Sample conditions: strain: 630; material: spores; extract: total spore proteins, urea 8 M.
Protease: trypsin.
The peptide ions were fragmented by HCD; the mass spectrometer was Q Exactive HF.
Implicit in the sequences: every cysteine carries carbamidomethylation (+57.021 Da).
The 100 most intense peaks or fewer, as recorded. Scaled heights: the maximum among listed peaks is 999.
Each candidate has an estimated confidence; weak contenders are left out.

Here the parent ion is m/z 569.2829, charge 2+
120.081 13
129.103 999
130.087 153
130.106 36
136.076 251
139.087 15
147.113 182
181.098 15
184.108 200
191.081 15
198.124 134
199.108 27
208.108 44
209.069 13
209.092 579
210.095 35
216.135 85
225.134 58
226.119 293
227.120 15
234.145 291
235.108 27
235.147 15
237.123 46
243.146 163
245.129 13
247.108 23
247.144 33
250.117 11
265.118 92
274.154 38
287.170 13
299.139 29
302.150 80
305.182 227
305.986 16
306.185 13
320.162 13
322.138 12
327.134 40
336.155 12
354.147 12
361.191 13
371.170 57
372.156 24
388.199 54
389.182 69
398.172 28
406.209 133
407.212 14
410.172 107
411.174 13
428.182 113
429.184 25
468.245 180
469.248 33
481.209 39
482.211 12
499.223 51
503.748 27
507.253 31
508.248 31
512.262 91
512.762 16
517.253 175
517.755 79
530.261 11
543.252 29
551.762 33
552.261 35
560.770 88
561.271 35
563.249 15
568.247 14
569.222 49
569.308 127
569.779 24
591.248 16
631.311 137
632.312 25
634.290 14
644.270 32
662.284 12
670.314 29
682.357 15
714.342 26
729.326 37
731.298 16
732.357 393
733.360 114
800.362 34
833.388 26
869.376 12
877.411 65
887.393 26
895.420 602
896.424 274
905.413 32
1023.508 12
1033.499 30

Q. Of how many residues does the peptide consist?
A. It contains 9 residues.

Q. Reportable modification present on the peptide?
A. No, none to report.

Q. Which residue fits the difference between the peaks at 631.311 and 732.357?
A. Observed difference: 101.046. Matching residue: threonine (T). Residue mass: 101.048.

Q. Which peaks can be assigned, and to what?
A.
129.10 → y1-H2O
130.09 → y1-NH3
130.11 → y1-H2O isotope
136.08 → imm. Y
147.11 → y1
216.14 → y2-H2O
225.13 → b2-H2O
226.12 → b2-NH3
227.12 → b2-NH3 isotope
234.15 → y2
235.11 → internal-YA
235.15 → y2 isotope
237.12 → internal-YT-CO
243.15 → b2
245.13 → b4-H2O²⁺
247.11 → internal-YT-H2O
265.12 → internal-YT
287.17 → y3-H2O
299.14 → internal-YY-CO
305.18 → y3
306.19 → y3 isotope
322.14 → internal-YAS
327.13 → internal-YY
388.20 → b3-H2O
389.18 → b3-NH3
398.17 → internal-YYA
406.21 → b3
407.21 → b3 isotope
410.17 → internal-YTY-H2O
411.17 → internal-YTY-H2O isotope
428.18 → internal-YTY
429.18 → internal-YTY isotope
468.25 → y4
469.25 → y4 isotope
499.22 → internal-TYYA
503.75 → y8-NH3²⁺
507.25 → b4
512.26 → y8²⁺
512.76 → y8²⁺ isotope
560.77 → p-NH3²⁺
561.27 → p-NH3²⁺ isotope
591.25 → internal-YTYY
631.31 → y5
632.31 → y5 isotope
670.31 → b5
714.34 → y6-H2O
732.36 → y6
733.36 → y6 isotope
833.39 → b6
877.41 → y7-H2O
887.39 → b7-NH3
895.42 → y7
896.42 → y7 isotope
1023.51 → y8

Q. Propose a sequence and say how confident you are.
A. NKYTYYASK
Confidence in the match: very high, 99%

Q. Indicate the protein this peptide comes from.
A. Rubrerythrin (rbr, Q18A24), residues 24 to 32.

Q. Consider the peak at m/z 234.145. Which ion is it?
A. Ion: y2. m/z: 234.145. Corresponds to the last 2 residues (SK), charge 1+.